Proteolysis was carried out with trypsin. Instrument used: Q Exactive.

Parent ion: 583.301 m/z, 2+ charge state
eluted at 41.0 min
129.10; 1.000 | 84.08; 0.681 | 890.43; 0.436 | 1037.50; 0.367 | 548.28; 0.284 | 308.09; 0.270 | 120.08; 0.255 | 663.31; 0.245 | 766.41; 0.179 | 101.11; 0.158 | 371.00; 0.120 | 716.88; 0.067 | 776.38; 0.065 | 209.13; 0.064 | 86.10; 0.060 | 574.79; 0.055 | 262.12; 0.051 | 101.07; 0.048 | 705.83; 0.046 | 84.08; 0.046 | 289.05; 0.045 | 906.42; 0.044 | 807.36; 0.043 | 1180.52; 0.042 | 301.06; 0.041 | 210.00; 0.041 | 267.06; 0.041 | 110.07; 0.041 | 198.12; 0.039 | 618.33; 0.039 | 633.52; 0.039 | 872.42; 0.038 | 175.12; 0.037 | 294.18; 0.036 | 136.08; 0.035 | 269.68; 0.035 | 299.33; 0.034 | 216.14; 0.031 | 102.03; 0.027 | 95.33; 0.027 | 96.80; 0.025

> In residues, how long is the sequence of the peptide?
Length: 10 residues.

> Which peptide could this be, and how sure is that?
KFNLDSTQGR - secure, 99%

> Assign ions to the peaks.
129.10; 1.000 [?] | 84.08; 0.681 [K-NH3 immonium] | 890.43; 0.436 [y8] | 1037.50; 0.367 [y9] | 548.28; 0.284 [y5] | 308.09; 0.270 [?] | 120.08; 0.255 [F immonium] | 663.31; 0.245 [y6] | 766.41; 0.179 [?] | 101.11; 0.158 [a1] | 371.00; 0.120 [?] | 716.88; 0.067 [?] | 776.38; 0.065 [y7] | 209.13; 0.064 [?] | 86.10; 0.060 [L/I immonium] | 574.79; 0.055 [parent-NH3 2+] | 262.12; 0.051 [?] | 101.07; 0.048 [Q immonium] | 705.83; 0.046 [?] | 84.08; 0.046 [?] | 289.05; 0.045 [?] | 906.42; 0.044 [?] | 807.36; 0.043 [?] | 1180.52; 0.042 [?] | 301.06; 0.041 [?] | 210.00; 0.041 [?] | 267.06; 0.041 [?] | 110.07; 0.041 [?] | 198.12; 0.039 [?] | 618.33; 0.039 [b5] | 633.52; 0.039 [?] | 872.42; 0.038 [y8-H2O] | 175.12; 0.037 [y1] | 294.18; 0.036 [?] | 136.08; 0.035 [?] | 269.68; 0.035 [?] | 299.33; 0.034 [?] | 216.14; 0.031 [?] | 102.03; 0.027 [?] | 95.33; 0.027 [?] | 96.80; 0.025 [?]

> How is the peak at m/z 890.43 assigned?
The ion y8 gives the peak at m/z 890.43; it corresponds to the last 8 residues (NLDSTQGR), charge 1+.

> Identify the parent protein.
Peroxinectin, putative (IscW_ISCW007552, B7PUM7, Ixodes scapularis), residues 203 to 212.

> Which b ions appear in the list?
b5.